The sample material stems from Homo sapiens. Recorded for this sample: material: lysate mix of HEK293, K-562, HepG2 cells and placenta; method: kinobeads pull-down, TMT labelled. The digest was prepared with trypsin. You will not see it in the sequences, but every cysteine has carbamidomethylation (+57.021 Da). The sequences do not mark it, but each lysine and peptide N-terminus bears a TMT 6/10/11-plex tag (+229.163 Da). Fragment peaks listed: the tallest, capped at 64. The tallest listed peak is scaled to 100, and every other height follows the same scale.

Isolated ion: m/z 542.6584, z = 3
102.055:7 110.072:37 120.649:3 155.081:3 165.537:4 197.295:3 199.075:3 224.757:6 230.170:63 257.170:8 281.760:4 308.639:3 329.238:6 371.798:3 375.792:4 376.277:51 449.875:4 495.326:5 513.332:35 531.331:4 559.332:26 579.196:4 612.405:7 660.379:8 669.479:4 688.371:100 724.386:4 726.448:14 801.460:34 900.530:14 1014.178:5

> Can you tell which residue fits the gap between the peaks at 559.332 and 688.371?
It works out to 129.039, which fits glutamate (E) (residue mass 129.043).

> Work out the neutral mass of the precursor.
The m/z less the proton mass (1.00728), all multiplied by 3, is 1624.953 Da.

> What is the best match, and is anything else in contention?
VTEEIVNVHK
Probability: 99%

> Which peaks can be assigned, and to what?
376.277 y1+, 513.332 y2+, 257.170 y2++, 612.405 y3+, 726.448 y4+, 329.238 b1+, 559.332 b3+, 688.371 b4+, 801.460 b5+, 900.530 b6+, 495.326 y2-H2O+, 531.331 a3+, 660.379 a4+, 102.055 imm(E), 110.072 imm(H), 230.170 whole tag

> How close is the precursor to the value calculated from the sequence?
Using the theoretical m/z of 542.6591, one obtains an error of -1.2 ppm.